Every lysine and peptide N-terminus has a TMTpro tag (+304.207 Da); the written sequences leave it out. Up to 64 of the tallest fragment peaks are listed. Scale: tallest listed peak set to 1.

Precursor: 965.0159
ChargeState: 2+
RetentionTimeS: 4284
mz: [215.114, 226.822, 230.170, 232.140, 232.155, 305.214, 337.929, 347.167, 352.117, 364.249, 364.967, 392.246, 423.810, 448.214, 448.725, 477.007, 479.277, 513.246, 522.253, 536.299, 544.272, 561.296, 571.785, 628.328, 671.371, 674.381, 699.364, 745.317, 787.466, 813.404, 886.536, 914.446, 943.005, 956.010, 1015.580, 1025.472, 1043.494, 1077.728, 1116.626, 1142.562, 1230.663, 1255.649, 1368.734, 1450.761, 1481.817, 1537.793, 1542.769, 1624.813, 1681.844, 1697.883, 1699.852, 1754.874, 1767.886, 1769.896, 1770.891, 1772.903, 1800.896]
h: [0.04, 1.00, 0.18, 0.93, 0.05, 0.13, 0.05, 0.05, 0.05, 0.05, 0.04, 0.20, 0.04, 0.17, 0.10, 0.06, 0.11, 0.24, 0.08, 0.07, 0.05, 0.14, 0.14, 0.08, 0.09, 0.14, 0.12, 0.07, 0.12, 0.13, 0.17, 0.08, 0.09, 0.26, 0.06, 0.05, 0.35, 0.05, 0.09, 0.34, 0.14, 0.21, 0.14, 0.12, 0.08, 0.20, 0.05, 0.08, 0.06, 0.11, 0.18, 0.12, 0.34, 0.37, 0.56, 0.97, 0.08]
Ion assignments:
- y2, 232.140
- y3, 347.167
- y4, 448.214
- y5, 561.296
- y6, 674.381
- y7, 787.466
- y8, 886.536
- y9, 1015.580
- y10, 1116.626
- y11, 1230.663
- y13, 1450.761
- y14, 1537.793
- b1, 392.246
- b2, 479.277
- b3, 536.299
- b4, 699.364
- b5, 813.404
- b6, 914.446
- b7, 1043.494
- b8, 1142.562
- b9, 1255.649
- b10, 1368.734
- b11, 1481.817
- b13, 1697.883
- y2-NH3, 215.114
- y5-NH3, 544.272
- a1, 364.249
- a4, 671.371
- parent-H2O^2, 956.010
- intact tag, 305.214
Proposed peptide: SSGYNTEVILLTDGR
Assignment confidence: very high, 99%
Next best: none
PTMs: only the fixed ones
Elemental formula: C77[13C]7H138N20[15N]2O29
Calculated mass: 1928.0176 Da
Precursor error: -0.2 ppm
Cleavages seen: 13 of 14
Protein's organism: Bdellovibrio bacteriovorus

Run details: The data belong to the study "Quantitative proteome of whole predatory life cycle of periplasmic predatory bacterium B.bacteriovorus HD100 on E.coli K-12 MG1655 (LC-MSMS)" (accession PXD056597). Organism of origin: Bdellovibrio bacteriovorus HD100. Recorded for this sample: strain: HD100 and K-12 MG1655; material: cell pellet; genotype: wild type; medium: Ca/HEPES buffer. Protein digestion was performed with trypsin. The instrument in this experiment was Orbitrap Fusion Lumos.